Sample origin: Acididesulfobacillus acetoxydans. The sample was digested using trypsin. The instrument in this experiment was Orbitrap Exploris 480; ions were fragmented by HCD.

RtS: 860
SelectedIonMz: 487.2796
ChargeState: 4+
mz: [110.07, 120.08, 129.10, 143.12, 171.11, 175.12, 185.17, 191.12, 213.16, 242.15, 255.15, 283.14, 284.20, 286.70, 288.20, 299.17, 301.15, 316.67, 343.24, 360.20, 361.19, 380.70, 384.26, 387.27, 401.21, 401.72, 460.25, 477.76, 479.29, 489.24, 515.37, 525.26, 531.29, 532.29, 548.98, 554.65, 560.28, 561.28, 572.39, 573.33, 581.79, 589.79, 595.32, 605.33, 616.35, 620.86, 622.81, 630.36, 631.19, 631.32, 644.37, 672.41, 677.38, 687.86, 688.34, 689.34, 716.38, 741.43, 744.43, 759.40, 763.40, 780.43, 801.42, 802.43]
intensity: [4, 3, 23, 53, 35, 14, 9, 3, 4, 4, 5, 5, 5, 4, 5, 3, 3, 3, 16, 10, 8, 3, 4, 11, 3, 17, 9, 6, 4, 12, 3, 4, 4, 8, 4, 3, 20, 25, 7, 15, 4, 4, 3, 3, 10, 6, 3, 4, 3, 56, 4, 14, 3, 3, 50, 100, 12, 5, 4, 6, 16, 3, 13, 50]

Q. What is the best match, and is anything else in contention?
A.
- VGQPERRPEPDLGKVLR [almost certain]

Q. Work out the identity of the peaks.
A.
a2	129.10
y1	175.12
int(GQP)	283.14
y5²⁺	286.70
y2	288.20
y6²⁺	343.24
y3	387.27
y12³⁺	479.29
y4	515.37
y14³⁺	554.65
y5	572.39
y16³⁺	616.35
b11-NH3²⁺	622.81
b11²⁺	631.32
b12²⁺	687.86
b13²⁺	716.38
b14²⁺	780.43
Probably mixed in: GILGAAEGQR/2 at m/z 486.27, with b2 171.11, b3 284.20, y3 360.20, y4 489.24, y5 560.28, y7 688.34, y8 801.42